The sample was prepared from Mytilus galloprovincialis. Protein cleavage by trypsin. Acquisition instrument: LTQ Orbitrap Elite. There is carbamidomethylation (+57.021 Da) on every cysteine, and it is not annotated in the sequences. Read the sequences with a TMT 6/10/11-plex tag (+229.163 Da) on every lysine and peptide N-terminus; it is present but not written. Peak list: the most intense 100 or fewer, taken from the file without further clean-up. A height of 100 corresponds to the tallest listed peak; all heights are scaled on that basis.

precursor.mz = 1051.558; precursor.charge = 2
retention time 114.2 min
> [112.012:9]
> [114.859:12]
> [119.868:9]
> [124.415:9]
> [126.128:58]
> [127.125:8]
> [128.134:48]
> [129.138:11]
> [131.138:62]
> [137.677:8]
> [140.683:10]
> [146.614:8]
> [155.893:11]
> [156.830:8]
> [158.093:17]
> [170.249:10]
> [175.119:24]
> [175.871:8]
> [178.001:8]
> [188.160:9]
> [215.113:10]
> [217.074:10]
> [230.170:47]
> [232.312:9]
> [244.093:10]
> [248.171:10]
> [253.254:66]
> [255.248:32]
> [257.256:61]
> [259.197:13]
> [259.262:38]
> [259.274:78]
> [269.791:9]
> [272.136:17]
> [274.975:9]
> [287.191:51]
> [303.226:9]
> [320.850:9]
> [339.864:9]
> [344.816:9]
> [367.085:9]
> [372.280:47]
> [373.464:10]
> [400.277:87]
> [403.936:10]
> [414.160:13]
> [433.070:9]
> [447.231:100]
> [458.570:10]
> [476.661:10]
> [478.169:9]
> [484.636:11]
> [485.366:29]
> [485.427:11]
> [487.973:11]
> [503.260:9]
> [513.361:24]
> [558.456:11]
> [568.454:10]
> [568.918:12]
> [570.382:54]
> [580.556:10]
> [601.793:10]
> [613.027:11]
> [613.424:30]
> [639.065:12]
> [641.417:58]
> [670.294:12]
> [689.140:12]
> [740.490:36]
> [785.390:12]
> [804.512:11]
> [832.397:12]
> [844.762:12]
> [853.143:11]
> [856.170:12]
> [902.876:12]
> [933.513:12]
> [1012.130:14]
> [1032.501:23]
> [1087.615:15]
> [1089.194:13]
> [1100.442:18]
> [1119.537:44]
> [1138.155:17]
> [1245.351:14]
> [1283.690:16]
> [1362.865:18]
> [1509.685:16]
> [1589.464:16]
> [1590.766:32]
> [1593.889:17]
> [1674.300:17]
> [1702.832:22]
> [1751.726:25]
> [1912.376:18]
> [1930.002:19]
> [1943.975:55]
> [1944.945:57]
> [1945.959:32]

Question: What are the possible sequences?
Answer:
  GLIGAVNESTVGVGGDSAGGR | confident

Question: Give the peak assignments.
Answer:
175.12	y1
447.23	y5
832.40	y10
1032.50	y12
1119.54	y13
1702.83	y19
287.19	b1
400.28	b2
513.36	b3
570.38	b4
641.42	b5
740.49	b6
158.09	y1-NH3
215.11	y2-NH3
272.14	y3-NH3
259.20	a1
372.28	a2
485.37	a3
613.42	a5
230.17	tag ion
126.13	tag reporter
127.13	tag reporter
128.13	tag reporter
129.14	tag reporter
131.14	tag reporter